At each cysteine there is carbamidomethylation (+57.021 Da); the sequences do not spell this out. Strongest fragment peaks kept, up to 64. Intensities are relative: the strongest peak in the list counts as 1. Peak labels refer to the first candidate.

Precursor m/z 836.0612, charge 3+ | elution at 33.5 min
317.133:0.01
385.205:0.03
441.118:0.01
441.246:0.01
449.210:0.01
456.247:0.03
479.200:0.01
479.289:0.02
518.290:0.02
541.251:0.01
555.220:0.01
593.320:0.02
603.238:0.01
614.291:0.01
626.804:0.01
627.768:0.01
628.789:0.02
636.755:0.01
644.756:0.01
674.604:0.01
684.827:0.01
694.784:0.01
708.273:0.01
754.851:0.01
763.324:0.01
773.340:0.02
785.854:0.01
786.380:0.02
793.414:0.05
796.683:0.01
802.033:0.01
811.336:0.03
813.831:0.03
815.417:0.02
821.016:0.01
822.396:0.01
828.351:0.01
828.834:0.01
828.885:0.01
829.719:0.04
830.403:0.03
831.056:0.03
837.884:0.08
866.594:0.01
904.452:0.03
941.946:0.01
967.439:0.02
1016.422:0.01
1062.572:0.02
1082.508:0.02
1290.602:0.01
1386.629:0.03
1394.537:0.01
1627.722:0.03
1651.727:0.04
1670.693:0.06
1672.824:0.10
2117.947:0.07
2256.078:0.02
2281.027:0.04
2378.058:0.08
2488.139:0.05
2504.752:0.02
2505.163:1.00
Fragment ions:
593.320	y4
628.789	y10^2
2117.947	y18
2281.027	y19 +Y
2378.058	y20 +P
1290.602	b12-17
Ranked matches:
#1 KPYNDFGVTVEGQYGEEN[Deamidated]FRR, 40%
#2 KPYNDFGVTVEGQ[Deamidated]YGEENFRR, 15%
Same sequence; the site is what is uncertain.

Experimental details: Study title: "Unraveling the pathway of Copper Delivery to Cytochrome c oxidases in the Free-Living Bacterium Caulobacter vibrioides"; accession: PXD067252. The biological source of the sample is Caulobacter vibrioides NA1000. Recorded for this sample: strain: NA1000; material: whole cells. The protease here was trypsin. Instrument: timsTOF Pro.